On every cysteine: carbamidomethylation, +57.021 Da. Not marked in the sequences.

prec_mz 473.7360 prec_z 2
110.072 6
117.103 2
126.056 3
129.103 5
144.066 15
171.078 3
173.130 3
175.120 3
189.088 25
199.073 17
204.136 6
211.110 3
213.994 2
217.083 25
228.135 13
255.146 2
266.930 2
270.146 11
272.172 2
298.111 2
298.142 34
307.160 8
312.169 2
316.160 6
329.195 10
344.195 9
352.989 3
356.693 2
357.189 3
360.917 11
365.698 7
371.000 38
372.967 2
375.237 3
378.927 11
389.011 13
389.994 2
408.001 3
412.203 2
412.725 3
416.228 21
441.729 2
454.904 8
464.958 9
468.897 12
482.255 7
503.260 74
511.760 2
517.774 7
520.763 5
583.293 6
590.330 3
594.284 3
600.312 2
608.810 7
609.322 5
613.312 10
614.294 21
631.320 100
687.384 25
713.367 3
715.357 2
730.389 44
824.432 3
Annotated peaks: 175.120 [y1 +R]; 272.172 [y2 +P]; 329.195 [y3 +G]; 416.228 [y4 +S]; 503.260 [y5 +S]; 631.320 [y6 +Q]; 316.160 [y6(2+)]; 730.389 [y7 +V]; 365.698 [y7(2+)]; 217.083 [b2 +DT]; 255.146 [y2-NH3]; 312.169 [y3-NH3]; 613.312 [y6-H2O]; 614.294 [y6-NH3]; 307.160 [y6-H2O(2+)]; 713.367 [y7-NH3]; 356.693 [y7-H2O(2+)]; 357.189 [y7-NH3(2+)]; 199.073 [b2-H2O]; 298.142 [b3-H2O]; 189.088 [a2]; 228.135 [int. VQ]
Top candidate: DTVQSSGPR - 0.99
Mods: none
Formula: C37H63N13O16
Intensity explained: 62%
Taxon: Homo sapiens
Measured neutral mass: 945.457 Da

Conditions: Sample organism: Homo sapiens. Fragmented by HCD.